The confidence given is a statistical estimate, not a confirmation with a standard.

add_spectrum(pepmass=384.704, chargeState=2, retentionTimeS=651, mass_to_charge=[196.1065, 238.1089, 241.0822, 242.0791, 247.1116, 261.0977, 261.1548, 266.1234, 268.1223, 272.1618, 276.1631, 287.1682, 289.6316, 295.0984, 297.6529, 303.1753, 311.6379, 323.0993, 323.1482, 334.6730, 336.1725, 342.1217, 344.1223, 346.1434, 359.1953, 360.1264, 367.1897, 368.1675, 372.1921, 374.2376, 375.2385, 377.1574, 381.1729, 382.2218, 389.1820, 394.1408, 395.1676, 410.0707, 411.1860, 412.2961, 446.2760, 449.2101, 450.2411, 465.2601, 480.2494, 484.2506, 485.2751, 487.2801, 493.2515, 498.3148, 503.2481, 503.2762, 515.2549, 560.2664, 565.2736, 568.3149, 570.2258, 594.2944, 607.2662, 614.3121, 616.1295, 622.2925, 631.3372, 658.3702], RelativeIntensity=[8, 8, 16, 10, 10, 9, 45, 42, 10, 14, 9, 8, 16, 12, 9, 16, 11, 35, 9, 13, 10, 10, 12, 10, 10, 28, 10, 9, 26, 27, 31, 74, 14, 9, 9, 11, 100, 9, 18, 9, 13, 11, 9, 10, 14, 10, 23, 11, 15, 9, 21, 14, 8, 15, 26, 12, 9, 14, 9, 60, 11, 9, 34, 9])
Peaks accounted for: 261.1548 -> y(3) +GGK | 374.2376 -> y(4) +L | 503.2762 -> y(5) +E | 631.3372 -> y(6) +Q | 266.1234 -> b(2) +HQ | 395.1676 -> b(3) +E | 565.2736 -> b(5) +LG | 622.2925 -> b(6) +G | 485.2751 -> y(5)-H2O | 614.3121 -> y(6)-NH3 | 377.1574 -> b(3)-H2O | 594.2944 -> a(6)
Peptide candidates: {"HQELGGK": "99%"}
Calculated monoisotopic mass: 767.3926 Da; Bonds covered: 6 of 6; Taxon: Caulobacter vibrioides; Residues whose order the peaks leave open: none

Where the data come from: The origin of the sample is Caulobacter vibrioides NA1000. Sample conditions: strain: NA1000; material: whole cells. Protein cleavage by trypsin. What were the spectra measured on? timsTOF Pro.